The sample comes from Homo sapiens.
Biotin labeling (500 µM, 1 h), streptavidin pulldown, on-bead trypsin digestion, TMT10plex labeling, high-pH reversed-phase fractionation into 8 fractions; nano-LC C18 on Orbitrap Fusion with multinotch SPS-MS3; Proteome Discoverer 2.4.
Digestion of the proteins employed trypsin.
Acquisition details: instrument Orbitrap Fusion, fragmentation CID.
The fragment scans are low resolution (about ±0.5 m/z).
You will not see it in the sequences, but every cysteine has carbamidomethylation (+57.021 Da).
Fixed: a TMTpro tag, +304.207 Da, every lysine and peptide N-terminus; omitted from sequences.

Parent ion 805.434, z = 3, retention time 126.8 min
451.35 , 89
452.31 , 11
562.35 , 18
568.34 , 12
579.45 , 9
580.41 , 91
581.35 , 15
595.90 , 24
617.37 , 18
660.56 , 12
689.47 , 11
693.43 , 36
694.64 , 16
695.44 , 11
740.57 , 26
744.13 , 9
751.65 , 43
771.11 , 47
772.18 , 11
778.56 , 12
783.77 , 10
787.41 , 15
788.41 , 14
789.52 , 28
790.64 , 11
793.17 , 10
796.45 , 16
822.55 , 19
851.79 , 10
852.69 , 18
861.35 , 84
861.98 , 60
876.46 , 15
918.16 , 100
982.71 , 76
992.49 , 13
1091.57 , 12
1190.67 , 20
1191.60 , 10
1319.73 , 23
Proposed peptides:
- EQNLSSQVECLELEK, probability 0.99
Chemical formula: C90[13C]14H174N22[15N]4O36S
Calculated monoisotopic mass: 2413.2656 Da
Intensity explained: 68%
Bonds covered: 11 of 14
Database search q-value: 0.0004
Taxon: Homo sapiens
Measured neutral mass: 2413.280 Da
Residues whose order the peaks leave open: E1-Q2, N3-L4, S6-Q7
Ion assignments: {"451.35": "y1", "452.31": "y1 13C", "562.35": "b2", "580.41": "y2", "581.35": "y2 13C", "595.90": "b8++", "660.56": "b9++", "693.43": "y3", "740.57": "b10++", "789.52": "b4", "790.64": "b4 13C", "822.55": "y4", "852.69": "b12-H2O++", "861.35": "b12++", "876.46": "b5", "918.16": "b13++", "982.71": "b14++", "1091.57": "b7", "1190.67": "b8", "1191.60": "b8 13C", "1319.73": "b9"}